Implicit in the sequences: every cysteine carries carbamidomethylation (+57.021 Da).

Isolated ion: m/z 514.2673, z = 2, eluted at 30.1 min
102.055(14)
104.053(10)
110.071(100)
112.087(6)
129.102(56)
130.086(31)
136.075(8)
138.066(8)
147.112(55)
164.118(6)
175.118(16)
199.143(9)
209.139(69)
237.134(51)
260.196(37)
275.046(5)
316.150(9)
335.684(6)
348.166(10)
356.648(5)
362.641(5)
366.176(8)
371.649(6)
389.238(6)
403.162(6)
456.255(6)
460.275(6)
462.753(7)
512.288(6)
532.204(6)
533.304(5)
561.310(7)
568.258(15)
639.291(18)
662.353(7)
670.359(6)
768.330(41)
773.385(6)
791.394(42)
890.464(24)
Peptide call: HVEMAAEIK (confidence 99%)
Modifications: none | Theoretical neutral mass: 1026.5168 Da | Share of listed intensity explained: 82% | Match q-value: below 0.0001 | Neutral mass: 1026.520 Da
Peak identities: 147.112 (y1), 260.196 (y2), 389.238 (y3), 460.275 (y4), 662.353 (y6), 791.394 (y7), 890.464 (y8), 237.134 (b2), 366.176 (b3), 568.258 (b5), 639.291 (b6), 768.330 (b7), 129.102 (y1-H2O), 130.086 (y1-NH3), 773.385 (y7-H2O), 348.166 (b3-H2O), 209.139 (a2), 403.162 (int(EMAA)), 102.055 (immonium E), 104.053 (immonium M), 110.071 (immonium H)

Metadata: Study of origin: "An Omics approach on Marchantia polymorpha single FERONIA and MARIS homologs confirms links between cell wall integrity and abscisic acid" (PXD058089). Taxon: Marchantia polymorpha. Experimental condition: run type: fraction series; material: thallus with rhizoids; pooled conditions: Tak-1, Tak-2, Mpfer-1, Mpmri-1; extract: strong cation exchange fractionation; fraction: SCX fraction 8. Proteolysis: trypsin. Fragmentation by HCD; spectra measured on Q Exactive Plus.